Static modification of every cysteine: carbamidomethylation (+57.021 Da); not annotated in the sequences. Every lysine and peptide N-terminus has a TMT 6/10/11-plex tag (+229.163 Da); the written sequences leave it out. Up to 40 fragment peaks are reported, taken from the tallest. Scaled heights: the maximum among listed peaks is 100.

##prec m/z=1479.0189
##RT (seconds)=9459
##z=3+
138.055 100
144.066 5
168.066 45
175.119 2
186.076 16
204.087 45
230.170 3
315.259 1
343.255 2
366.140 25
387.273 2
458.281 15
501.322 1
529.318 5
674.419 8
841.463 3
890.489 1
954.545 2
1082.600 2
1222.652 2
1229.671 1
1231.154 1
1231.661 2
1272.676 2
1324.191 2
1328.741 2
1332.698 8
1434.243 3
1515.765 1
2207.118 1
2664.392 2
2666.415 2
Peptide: LDAPTNLQFVNETDSTVLVR plus an N-glycan near 1972 Da; its composition is open, taking the precursor as the M+2 isotope peak
Probability: 90%
Measured neutral mass: 4434.035 Da
Explained peaks: 138.055 is ox HexNAc fragment | 144.066 is ox HexNAc fragment | 168.066 is ox HexNAc-2H2O | 175.119 is y1 | 186.076 is ox HexNAc-H2O | 204.087 is ox HexNAc | 230.170 is cleaved tag | 315.259 is a1 | 343.255 is b1 | 366.140 is ox HexHexNAc | 387.273 is y3 | 458.281 is b2 | 501.322 is a3 | 529.318 is b3 | 674.419 is y6 | 841.463 is b6 | 890.489 is y8 | 954.545 is b7 | 1082.600 is b8 | 1229.671 is b9 | 1231.154 is Y0++ | 1231.661 is Y0++ iso1 | 1328.741 is b10 | 1332.698 is Y1++ | 1434.243 is Y2++ | 2664.392 is Y1

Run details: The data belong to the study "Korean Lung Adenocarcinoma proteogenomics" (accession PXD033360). organism=Homo sapiens. Sample conditions: material: lung tissue; clinical group: never-smoker lung adenocarcinoma without EGFR or ALK alteration; extract: tryptic peptides, high-pH reversed-phase fraction, global proteome; fraction: 7. Digestion enzyme: trypsin. Peptides were fragmented with HCD and the spectra were recorded on Q Exactive.